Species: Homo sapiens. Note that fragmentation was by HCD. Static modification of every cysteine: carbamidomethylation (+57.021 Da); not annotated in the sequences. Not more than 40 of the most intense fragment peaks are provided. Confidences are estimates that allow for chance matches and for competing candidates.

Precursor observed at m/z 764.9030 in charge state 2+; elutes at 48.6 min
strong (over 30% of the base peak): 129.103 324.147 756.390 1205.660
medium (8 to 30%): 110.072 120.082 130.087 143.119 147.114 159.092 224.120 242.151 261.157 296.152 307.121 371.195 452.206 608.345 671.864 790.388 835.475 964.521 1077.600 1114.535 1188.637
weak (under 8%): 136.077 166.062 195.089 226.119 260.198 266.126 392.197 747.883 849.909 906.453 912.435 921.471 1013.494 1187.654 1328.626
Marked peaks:
147.114: y1
260.198: y2
608.345: y5
835.475: y7
964.521: y8
1077.600: y9
1205.660: y10
671.864: y11^2
324.147: b2
452.206: b3
921.471: b7
129.103: y1-H2O
130.087: y1-NH3
1187.654: y10-H2O
1188.637: y10-NH3
296.152: a2
756.390: precursor-NH3^2
242.151: internal QL
266.126: internal HQ
371.195: internal QLE
110.072: immonium H
120.082: immonium F
159.092: immonium W
Putative peptide: WHQLENLSNFIK - 0.99
Mods: none
Formula: C71H105N19O19
Matched intensity: 76%
Protein: Calponin-2 (CNN2, Q99439)
Position in protein: 82-93
Protein's organism: Homo sapiens
Precursor neutral mass: 1527.791 Da
Residues the ladder does not order: N6-L7, S8-F10